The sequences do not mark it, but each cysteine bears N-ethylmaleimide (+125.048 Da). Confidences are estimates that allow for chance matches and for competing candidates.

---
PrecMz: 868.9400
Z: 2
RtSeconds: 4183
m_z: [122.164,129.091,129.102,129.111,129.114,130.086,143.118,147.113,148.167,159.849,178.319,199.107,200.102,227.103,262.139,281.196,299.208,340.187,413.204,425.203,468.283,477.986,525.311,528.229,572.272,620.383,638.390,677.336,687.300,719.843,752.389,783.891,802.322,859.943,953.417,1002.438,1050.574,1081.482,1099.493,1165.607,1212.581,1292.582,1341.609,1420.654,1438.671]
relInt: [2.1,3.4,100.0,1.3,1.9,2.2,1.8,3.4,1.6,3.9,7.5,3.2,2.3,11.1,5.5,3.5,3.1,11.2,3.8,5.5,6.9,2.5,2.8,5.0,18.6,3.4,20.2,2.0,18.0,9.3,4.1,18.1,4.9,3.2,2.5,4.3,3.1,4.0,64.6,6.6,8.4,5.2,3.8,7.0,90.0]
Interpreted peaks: {"y1 +K": 147.113, "y2 +D": 262.139, "y3 +Y": 425.203, "y4 +F": 572.272, "y5 +N[Deamidated]": 687.300, "y6 +D": 802.322, "y8 +SL": 1002.438, "y9 +P": 1099.493, "y10 +I": 1212.581, "y11 +E": 1341.609, "y12 +P": 1438.671, "y12++": 719.843, "y13++ +K": 783.891, "b3 +GLK": 299.208, "b5 +PE": 525.311, "b6 +I": 638.390, "b9++ +PSL": 468.283, "b10 +D": 1050.574, "b11 +N[Deamidated]": 1165.607, "y1-H2O": 129.102, "y1-NH3": 130.086, "y9-H2O": 1081.482, "y12-H2O": 1420.654, "b3-H2O": 281.196, "b6-H2O": 620.383, "a2": 143.118, "precursor-H2O++": 859.943, "internal PE-CO": 199.107, "internal PE": 227.103, "internal PEI": 340.187, "internal PSLD": 413.204, "internal PSLDN[Deamidated]": 528.229}
Top candidate: GLKPEIPSLDN[Deamidated]FYDK, high
Calculated monoisotopic mass: 1735.8669 Da
Cleavages seen: 12 of 14
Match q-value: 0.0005

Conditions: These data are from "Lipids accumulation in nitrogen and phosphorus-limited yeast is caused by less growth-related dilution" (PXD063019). The study covers Yarrowia lipolytica and Rhodotorula toruloides. The sample: strain: IFO0880; material: cells; method: label-free data-dependent acquisition, Orbitrap Fusion Lumos. The protein sample was treated with trypsin for digestion. Spectra were acquired by HCD fragmentation.